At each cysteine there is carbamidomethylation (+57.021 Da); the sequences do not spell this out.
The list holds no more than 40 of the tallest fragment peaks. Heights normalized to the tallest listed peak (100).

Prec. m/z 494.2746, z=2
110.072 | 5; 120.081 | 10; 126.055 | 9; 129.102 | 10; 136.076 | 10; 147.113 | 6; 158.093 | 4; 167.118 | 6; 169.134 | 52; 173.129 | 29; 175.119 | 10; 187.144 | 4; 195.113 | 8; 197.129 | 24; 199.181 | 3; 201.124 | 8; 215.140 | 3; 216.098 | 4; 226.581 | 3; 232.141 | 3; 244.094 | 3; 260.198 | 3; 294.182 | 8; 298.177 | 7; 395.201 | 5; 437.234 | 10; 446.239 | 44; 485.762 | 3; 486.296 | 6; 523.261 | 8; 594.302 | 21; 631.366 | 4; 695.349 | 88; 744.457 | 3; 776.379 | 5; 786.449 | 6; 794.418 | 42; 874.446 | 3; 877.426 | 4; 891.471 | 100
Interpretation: NELIELEK 0.55; else NELNSRVR 0.05
The evidence is split between these peptides.
Labelled peaks, assuming the first:
110.072 | 5 = none; 120.081 | 10 = none; 126.055 | 9 = none; 129.102 | 10 = y1-H2O+; 136.076 | 10 = none; 147.113 | 6 = y1+; 158.093 | 4 = none; 167.118 | 6 = none; 169.134 | 52 = none; 173.129 | 29 = none; 175.119 | 10 = none; 187.144 | 4 = none; 195.113 | 8 = none; 197.129 | 24 = none; 199.181 | 3 = none; 201.124 | 8 = none; 215.140 | 3 = none; 216.098 | 4 = a2+; 226.581 | 3 = none; 232.141 | 3 = none; 244.094 | 3 = b2+; 260.198 | 3 = none; 294.182 | 8 = none; 298.177 | 7 = none; 395.201 | 5 = none; 437.234 | 10 = none; 446.239 | 44 = none; 485.762 | 3 = p-NH3++; 486.296 | 6 = none; 523.261 | 8 = none; 594.302 | 21 = none; 631.366 | 4 = y5+; 695.349 | 88 = b6-NH3+; 744.457 | 3 = y6+; 776.379 | 5 = none; 786.449 | 6 = none; 794.418 | 42 = none; 874.446 | 3 = none; 877.426 | 4 = none; 891.471 | 100 = none

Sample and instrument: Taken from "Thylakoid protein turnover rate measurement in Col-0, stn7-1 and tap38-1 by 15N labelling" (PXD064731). Sampled organism(s): Arabidopsis thaliana. The sample: strain: Col-0; genotype: wild type; treatment: 15N metabolic labelling. Enzymatic digestion was performed using trypsin. Data were collected with HCD fragmentation on Orbitrap Exploris 240.